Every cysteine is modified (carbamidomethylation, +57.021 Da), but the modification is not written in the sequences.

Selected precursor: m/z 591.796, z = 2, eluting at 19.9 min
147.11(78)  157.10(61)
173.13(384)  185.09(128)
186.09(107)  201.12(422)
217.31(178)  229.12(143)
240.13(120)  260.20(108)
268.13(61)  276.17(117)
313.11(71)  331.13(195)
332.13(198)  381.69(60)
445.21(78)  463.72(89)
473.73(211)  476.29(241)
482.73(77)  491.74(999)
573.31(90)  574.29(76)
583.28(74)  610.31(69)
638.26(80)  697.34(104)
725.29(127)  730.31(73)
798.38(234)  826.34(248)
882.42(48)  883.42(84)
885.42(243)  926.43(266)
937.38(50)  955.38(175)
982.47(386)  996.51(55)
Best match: SLPSTSSTSSTK
Conf.: high, 99%
Elemental formula: C47H83N13O22; Monoisotopic mass: 1181.5776 Da; Cleavages seen: 6 of 11; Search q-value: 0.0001; Residues the ladder does not order: S1-L2, S7-T11
Explained peaks: 147.11 y1, 610.31 y6, 697.34 y7, 798.38 y8, 885.42 y9, 982.47 y10, 491.74 y10++, 201.12 b2, 482.73 y10-H2O++, 173.13 a2, 583.28 precursor-NH3++, 157.10 internal-PS-CO, 185.09 internal-PS
Likely also present: DLETSCSDTR, charge 2, m/z 592.25; its peaks: 229.12 b2, 276.17 y2, 638.26 y5, 725.29 y6, 826.34 y7, 955.38 y8

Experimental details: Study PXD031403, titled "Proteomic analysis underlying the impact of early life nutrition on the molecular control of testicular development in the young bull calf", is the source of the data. The sample was taken from Bos taurus. The peptides come from proteins digested with trypsin. Which instrument and fragmentation? Q Exactive and HCD.